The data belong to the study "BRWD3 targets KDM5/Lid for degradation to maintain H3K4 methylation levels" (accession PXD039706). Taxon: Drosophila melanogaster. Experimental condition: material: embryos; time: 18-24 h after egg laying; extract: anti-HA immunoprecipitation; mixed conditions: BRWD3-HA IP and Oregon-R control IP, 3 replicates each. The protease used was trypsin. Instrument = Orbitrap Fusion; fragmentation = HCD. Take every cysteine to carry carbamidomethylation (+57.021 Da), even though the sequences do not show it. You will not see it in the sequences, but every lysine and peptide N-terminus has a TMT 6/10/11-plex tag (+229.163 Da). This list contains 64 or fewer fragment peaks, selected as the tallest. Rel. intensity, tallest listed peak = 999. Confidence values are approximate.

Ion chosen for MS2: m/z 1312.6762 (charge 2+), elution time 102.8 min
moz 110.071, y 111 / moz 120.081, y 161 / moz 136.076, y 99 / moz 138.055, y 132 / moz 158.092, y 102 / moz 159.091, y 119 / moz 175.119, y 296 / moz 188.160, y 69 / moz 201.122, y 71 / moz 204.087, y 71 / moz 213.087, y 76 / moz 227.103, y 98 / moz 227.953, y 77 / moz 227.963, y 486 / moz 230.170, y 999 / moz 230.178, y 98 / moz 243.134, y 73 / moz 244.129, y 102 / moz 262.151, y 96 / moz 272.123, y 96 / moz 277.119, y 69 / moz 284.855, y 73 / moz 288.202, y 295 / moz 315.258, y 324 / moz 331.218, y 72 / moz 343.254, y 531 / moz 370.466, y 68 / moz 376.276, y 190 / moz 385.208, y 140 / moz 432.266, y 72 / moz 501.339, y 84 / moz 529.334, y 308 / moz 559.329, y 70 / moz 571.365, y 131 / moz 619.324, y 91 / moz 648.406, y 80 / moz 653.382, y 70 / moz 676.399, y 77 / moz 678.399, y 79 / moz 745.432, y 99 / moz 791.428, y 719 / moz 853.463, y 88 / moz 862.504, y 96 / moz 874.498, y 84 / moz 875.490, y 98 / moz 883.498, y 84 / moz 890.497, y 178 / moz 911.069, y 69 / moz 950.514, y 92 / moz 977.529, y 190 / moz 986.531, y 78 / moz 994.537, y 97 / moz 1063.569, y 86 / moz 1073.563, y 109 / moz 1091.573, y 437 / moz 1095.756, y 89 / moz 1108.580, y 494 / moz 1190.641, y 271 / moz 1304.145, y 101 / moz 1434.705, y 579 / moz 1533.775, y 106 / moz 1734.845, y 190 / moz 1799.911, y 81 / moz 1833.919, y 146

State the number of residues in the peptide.
A total of 20 residues.

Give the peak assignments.
175.119 -> y1 +R; 288.202 -> y2 +L; 619.324 -> y5 +MAE; 994.537 -> y8 +YLV; 1108.580 -> y9 +N; 1434.705 -> y12 +PND; 1533.775 -> y13 +V; 1734.845 -> y15 +SN; 1833.919 -> y16 +V; 343.254 -> b1 +L; 529.334 -> b2 +W; 676.399 -> b3 +F; 791.428 -> b4 +D; 890.497 -> b5 +V; 977.529 -> b6 +S; 1091.573 -> b7 +N; 1190.641 -> b8 +V; 158.092 -> y1-NH3; 1073.563 -> b7-H2O; 315.258 -> a1; 501.339 -> a2; 648.406 -> a3; 862.504 -> a5; 243.134 -> internal-EL; 120.081 -> imm(F); 136.076 -> imm(Y); 159.091 -> imm(W); 230.170 -> intact tag

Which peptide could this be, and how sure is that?
LWFDVSNVPNDNYLVMAELR
Conf.: high, 99%

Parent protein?
Protein 60A (gbb, P27091), residues 178 to 197.

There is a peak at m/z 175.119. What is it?
The ion observed at m/z 175.119 is y1. It represents the last residue (R), charge 1+.

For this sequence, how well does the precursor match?
Calculated m/z: 1312.6727; error: +2.7 ppm.

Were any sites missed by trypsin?
No site was missed.